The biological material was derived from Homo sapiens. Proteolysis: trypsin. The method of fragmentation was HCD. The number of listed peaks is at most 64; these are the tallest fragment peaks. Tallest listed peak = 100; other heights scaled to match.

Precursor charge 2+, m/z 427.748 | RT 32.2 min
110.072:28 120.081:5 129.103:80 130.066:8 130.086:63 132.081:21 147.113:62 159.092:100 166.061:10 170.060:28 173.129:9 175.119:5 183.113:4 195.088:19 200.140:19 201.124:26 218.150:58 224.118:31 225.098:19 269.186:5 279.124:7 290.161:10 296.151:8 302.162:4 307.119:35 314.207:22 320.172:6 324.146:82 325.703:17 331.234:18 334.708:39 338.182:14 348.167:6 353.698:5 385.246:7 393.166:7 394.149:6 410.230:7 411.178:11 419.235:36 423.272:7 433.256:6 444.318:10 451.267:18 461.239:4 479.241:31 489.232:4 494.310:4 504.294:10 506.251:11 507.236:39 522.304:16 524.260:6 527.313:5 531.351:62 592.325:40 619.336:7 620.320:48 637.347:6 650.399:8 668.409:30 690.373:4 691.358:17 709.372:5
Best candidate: WHSLIAK
Confidence in the match: confident
Monoisotopic mass: 853.4810 Da | Bonds covered: 6 of 6 | Organism: Homo sapiens | Observed mass: 853.481 Da | Order not shown by the fragments: none
Assignments:
147.113  y1
218.150  y2
331.234  y3
444.318  y4
531.351  y5
668.409  y6
334.708  y6++
324.146  b2
411.178  b3
524.260  b4
637.347  b5
129.103  y1-H2O
130.086  y1-NH3
200.140  y2-H2O
201.124  y2-NH3
314.207  y3-NH3
650.399  y6-H2O
325.703  y6-H2O++
393.166  b3-H2O
506.251  b4-H2O
619.336  b5-H2O
690.373  b6-H2O
296.151  a2
419.235  precursor-NH3++
225.098  HS internal
320.172  HSL-H2O internal
338.182  HSL internal
385.246  SLIA internal
451.267  HSLI internal
110.072  imm H
159.092  imm W